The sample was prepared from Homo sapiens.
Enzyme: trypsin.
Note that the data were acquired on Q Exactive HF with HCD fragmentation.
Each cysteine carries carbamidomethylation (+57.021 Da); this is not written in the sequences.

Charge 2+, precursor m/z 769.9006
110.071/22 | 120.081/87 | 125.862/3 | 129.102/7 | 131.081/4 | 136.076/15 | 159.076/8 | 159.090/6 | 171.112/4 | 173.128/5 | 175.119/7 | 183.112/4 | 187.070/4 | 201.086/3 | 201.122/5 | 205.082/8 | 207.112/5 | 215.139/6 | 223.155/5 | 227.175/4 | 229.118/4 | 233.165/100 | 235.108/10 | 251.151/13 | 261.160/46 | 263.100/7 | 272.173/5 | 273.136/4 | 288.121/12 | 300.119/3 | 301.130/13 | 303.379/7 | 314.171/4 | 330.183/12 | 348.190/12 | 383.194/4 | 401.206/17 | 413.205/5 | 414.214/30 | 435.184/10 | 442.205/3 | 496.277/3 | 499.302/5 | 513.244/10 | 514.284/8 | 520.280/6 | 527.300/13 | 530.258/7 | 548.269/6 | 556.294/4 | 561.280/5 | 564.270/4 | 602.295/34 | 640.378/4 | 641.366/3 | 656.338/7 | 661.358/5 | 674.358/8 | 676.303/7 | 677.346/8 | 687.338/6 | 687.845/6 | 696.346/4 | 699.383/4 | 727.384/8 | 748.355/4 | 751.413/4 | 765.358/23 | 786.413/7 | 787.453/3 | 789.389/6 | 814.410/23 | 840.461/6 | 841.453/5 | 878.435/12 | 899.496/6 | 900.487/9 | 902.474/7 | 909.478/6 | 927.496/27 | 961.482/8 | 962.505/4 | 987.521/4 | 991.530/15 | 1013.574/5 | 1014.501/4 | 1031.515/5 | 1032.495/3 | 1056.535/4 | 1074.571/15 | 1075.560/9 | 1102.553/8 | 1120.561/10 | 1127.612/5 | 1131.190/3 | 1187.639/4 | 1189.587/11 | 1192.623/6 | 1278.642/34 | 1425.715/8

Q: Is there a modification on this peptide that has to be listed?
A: Modifications to report: none.

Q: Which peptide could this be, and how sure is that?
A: IFSAEIIYHLFDA [confident, 99%]

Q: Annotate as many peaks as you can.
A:
a2 233.165
imm. F 120.081
b2 261.160
y5 602.295
y11 1278.642
internal IYH 414.214
y6 765.358
imm. H 110.071
internal SAEI 401.206
b9 1074.571
y8 991.530
imm. Y 136.076
internal HL 251.151
internal YH 301.130
internal IIYH 527.300
b3-H2O 330.183
b3 348.190
internal SAE 288.121
y7 878.435
y9 1120.561
internal FS 235.108
internal HLFD 513.244
y2 205.082
internal SA 159.076
y9-H2O 1102.553
y12 1425.715
b5-H2O 530.258
b5 548.269
a5 520.280
b6 661.358
internal HL-CO 223.155
internal YHLF 561.280
internal FS-CO 207.112
internal II 227.175
internal SA-CO 131.081
internal AEI 314.171
b10 1187.639
internal YH-CO 273.136
y2-H2O 187.070
b9-H2O 1056.535
internal AE 201.086